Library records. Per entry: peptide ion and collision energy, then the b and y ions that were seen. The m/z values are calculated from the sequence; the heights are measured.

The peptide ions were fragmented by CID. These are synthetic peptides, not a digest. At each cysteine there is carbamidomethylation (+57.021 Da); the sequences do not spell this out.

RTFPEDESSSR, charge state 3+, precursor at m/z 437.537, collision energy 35
175.095 12 y3^2
175.119 12 y1
203.116 1 b3^2
218.611 8 y4^2
251.642 26 b4^2
258.156 23 b2
262.151 17 y2
283.132 14 y5^2
316.164 73 b5^2
340.646 67 y6^2
349.183 63 y3
373.677 60 b6^2
405.167 100 y7^2
405.224 100 b3
436.215 1 y4
438.198 1 b7^2
453.694 17 y8^2
481.714 82 b8^2
502.277 14 b4
525.230 16 b9^2
527.228 24 y9^2
565.258 28 y5
568.746 3 b10^2
577.752 2 y10^2
631.320 84 b5
680.285 40 y6
746.347 30 b6
809.327 2 y7
875.389 7 b7
906.380 1 y8
962.421 1 b8
1053.448 1 y9

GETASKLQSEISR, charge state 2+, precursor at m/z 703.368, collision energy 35
262.151 4 y2
288.119 5 b3
344.187 1 b7^2
359.156 3 b4
360.188 1 y6^2
375.235 12 y3
408.217 1 b8^2
416.730 1 y7^2
446.188 7 b5
480.777 9 y8^2
504.278 8 y4
516.254 1 b10^2
524.293 14 y9^2
559.812 18 y10^2
574.283 5 b6
591.310 34 y5
610.336 87 y11^2
616.312 1 b12^2
674.857 4 y12^2
687.367 23 b7
719.368 51 y6
815.426 12 b8
832.452 100 y7
902.458 3 b9
960.547 27 y8
1031.500 6 b10
1047.579 33 y9
1118.616 9 y10
1144.584 5 b11
1219.664 3 y11
1231.616 3 b12

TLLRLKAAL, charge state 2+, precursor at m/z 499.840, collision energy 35
203.139 20 y2
215.139 31 b2
258.181 1 y5^2
274.176 9 y3
299.208 3 b5^2
328.223 3 b3
336.232 2 y6^2
363.255 9 b6^2
392.774 25 y7^2
398.774 73 b7^2
402.271 12 y4
434.292 100 b8^2
449.316 17 y8^2
484.324 22 b4
515.355 7 y5
597.408 17 b5
671.456 19 y6
725.503 98 b6
784.540 58 y7
796.540 43 b7
867.577 9 b8
897.624 2 y8

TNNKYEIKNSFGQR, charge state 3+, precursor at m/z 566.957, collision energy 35
175.119 2 y1
216.098 6 b2
254.137 1 y4^2
297.653 1 y5^2
303.178 1 y2
311.153 1 b5^2
330.141 2 b3
354.675 2 y6^2
360.199 14 y3
375.674 1 b6^2
418.722 23 y7^2
432.217 1 b7^2
458.236 5 b4
475.264 77 y8^2
496.264 5 b8^2
507.267 21 y4
539.786 7 y9^2
553.285 13 b9^2
594.299 36 y5
596.801 4 b10^2
621.299 25 b5
621.317 25 y10^2
670.336 3 b11^2
685.365 19 y11^2
708.342 100 y6
742.386 55 y12^2
750.342 36 b6
762.876 2 b13^2
799.408 6 y13^2
836.437 9 y7
863.426 31 b7
949.521 2 y8
991.521 5 b8
1078.564 1 y9
1105.564 1 b9
1192.596 1 b10
1241.627 1 y10
1339.664 1 b11
1369.722 1 y11
1396.686 1 b12

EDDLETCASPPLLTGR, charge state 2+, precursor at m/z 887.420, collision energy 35
333.188 6 y3
360.104 1 b3
446.272 7 y4
456.269 1 y9^2
473.188 1 b4
536.284 1 y10^2
559.356 1 y5
586.808 1 y11^2
602.230 4 b5
651.330 1 y12^2
656.409 4 y6
703.278 4 b6
707.872 1 y13^2
753.462 100 y7
765.385 1 y14^2
822.898 1 y15^2
840.494 35 y8
863.309 5 b7
911.531 14 y9
934.346 10 b8
1021.378 33 b9
1071.562 15 y10
1118.431 1 b10
1172.609 22 y11
1215.483 1 b11
1301.652 6 y12
1328.568 5 b12
1414.736 1 y13
1441.651 6 b13
1529.763 1 y14
1542.699 4 b14
1599.721 1 b15
1644.790 1 y15